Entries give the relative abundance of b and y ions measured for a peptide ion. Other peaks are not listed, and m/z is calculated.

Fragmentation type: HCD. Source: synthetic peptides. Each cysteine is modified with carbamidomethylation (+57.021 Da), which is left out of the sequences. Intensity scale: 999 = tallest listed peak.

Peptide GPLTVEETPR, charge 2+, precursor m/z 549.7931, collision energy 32
155.081:640 b2
175.119:28 y1
268.166:187 b3
272.172:77 y2
369.213:111 b4
373.219:113 y3
416.214:6 y7^2+
468.282:18 b5
502.262:185 y4
521.282:37 y9^2+
597.324:6 b6
631.305:659 y5
730.373:616 y6
831.421:999 y7
944.505:300 y8

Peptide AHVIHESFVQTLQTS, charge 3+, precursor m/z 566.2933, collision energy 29
106.050:220 y1
207.098:888 y2
209.103:360 b2
279.661:92 b5^2+
308.172:152 b3
335.156:121 y3
344.182:158 b6^2+
387.698:207 b7^2+
421.256:70 b4
448.240:19 y4
461.233:305 b8^2+
510.767:358 b9^2+
549.288:29 y5
558.315:107 b5
574.796:915 b10^2+
625.320:999 b11^2+
681.862:125 b12^2+
687.357:69 b6
745.891:69 b13^2+
774.389:56 b7
796.415:14 b14^2+
921.458:152 b8
1020.526:290 b9
1148.585:81 b10
1249.632:27 b11
1362.716:23 b12

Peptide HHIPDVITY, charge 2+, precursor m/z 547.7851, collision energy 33
182.081:682 y1
243.135:5 b4^2+
275.125:566 b2
283.129:992 y2
300.648:260 b5^2+
350.182:118 b6^2+
388.209:971 b3
396.213:11 y3
406.724:34 b7^2+
457.248:117 b8^2+
600.289:367 b5
699.357:999 b6
707.361:6 y6
812.441:310 b7
913.489:26 b8

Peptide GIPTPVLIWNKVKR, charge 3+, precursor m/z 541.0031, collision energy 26
171.113:196 b2
175.119:31 y1
268.166:4 b3
402.282:8 y3
472.295:9 y7^2+
528.837:31 y8^2+
578.372:11 y9^2+
626.898:867 y10^2+
644.420:7 y5
677.422:94 y11^2+
678.419:7 b7
725.948:999 y12^2+
830.500:17 y6
943.584:13 y7
1056.668:9 y8
1252.789:10 y10

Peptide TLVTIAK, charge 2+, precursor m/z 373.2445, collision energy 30
147.113:485 y1
215.139:470 b2
218.150:545 y2
314.207:85 b3
331.234:245 y3
432.282:409 y4
531.350:999 y5
644.434:77 y6

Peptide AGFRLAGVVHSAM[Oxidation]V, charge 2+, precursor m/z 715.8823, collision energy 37
118.086:15 y1
129.066:11 b2
265.122:168 y2
336.159:37 y3
386.727:19 b8^2+
423.191:16 y4
432.235:92 b4
436.261:22 b9^2+
504.791:364 b10^2+
545.319:22 b5
548.307:375 b11^2+
560.250:62 y5
583.825:115 b12^2+
616.357:45 b6
657.343:70 b13^2+
659.318:18 y6
673.378:88 b7
772.446:435 b8
871.515:999 b9
1008.574:148 b10
1095.606:28 b11
1166.643:16 b12

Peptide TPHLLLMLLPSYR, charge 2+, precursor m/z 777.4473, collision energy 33
175.119:307 y1
199.108:79 b2
336.167:238 b3
449.251:241 b4
522.267:403 y4
562.335:84 b5
635.351:184 y5
675.419:85 b6
678.397:413 y11^2+
748.435:293 y6
806.459:95 b7
879.476:547 y7
992.560:706 y8
1105.644:999 y9
1218.728:456 y10
1355.787:136 y11

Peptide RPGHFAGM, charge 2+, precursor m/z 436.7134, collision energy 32
150.058:246 y1
207.080:140 y2
224.624:179 b4^2+
254.161:38 b2
278.117:31 y3
298.159:294 b5^2+
311.183:52 b3
333.677:101 b6^2+
362.188:87 b7^2+
448.242:999 b4
595.310:94 b5
666.347:52 b6
723.369:66 b7

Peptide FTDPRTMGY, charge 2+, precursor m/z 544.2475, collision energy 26
182.081:183 y1
239.103:83 y2
249.123:215 b2
362.676:27 y6^2+
364.150:83 b3
370.143:7 y3
420.189:22 y7^2+
425.200:6 b7^2+
470.713:20 y8^2+
617.304:6 b5
627.292:13 y5
718.352:17 b6
724.345:999 y6
839.372:403 y7
849.392:84 b7
906.414:80 b8
940.419:177 y8

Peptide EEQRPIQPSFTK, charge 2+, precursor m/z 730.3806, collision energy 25
147.113:250 y1
248.160:540 y2
259.092:18 b2
387.151:17 b3
395.229:170 y3
441.227:70 b7^2+
482.261:41 y4
489.754:22 b8^2+
533.270:73 b9^2+
543.252:255 b4
579.314:895 y5
601.338:910 y10^2+
606.804:59 b10^2+
640.305:17 b5
657.328:212 b11^2+
665.859:302 y11^2+
707.372:88 y6
753.389:234 b6
881.448:999 b7
917.509:234 y8
978.500:20 b8
1065.532:188 b9
1073.610:32 y9
1201.669:23 y10
1212.601:377 b10
1313.648:234 b11

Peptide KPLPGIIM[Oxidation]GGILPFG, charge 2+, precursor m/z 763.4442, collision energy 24
223.108:35 y2
226.155:15 b2
320.160:999 y3
339.239:40 b3
433.245:86 y4
433.762:1 b8^2+
436.292:4 b4
462.273:1 b9^2+
490.784:12 b10^2+
493.313:1 b5
546.329:1 y5
547.326:50 b11^2+
603.868:87 b12^2+
606.397:11 b6
652.394:44 b13^2+
660.372:4 y7
719.481:12 b7
725.928:30 b14^2+
807.407:4 y8
866.517:7 b8
920.491:3 y9
923.538:2 b9
980.560:10 b10
1093.644:75 b11
1187.649:14 y12
1206.728:447 b12
1300.733:3 y13

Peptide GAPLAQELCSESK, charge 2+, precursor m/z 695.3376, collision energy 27
129.066:9 b2
147.113:12 y1
226.119:57 b3
234.145:38 y2
339.203:36 b4
363.187:8 y3
410.240:92 b5
450.219:35 y4
490.721:2 y8^2+
526.240:2 y9^2+
538.298:16 b6
582.782:6 y10^2+
610.250:55 y5
631.308:999 y11^2+
666.827:10 y12^2+
667.341:21 b7
723.334:65 y6
780.425:10 b8
852.377:82 y7
940.456:6 b9
980.435:139 y8
1027.488:2 b10
1051.472:208 y9
1156.530:1 b11
1164.557:40 y10
1243.562:2 b12
1261.609:23 y11

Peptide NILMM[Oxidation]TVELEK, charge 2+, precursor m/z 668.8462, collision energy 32
147.113:223 y1
228.134:999 b2
341.218:428 b3
389.239:118 y3
518.282:258 y4
617.350:128 y5
718.398:330 y6
865.434:430 y7
996.474:548 y8
1109.558:739 y9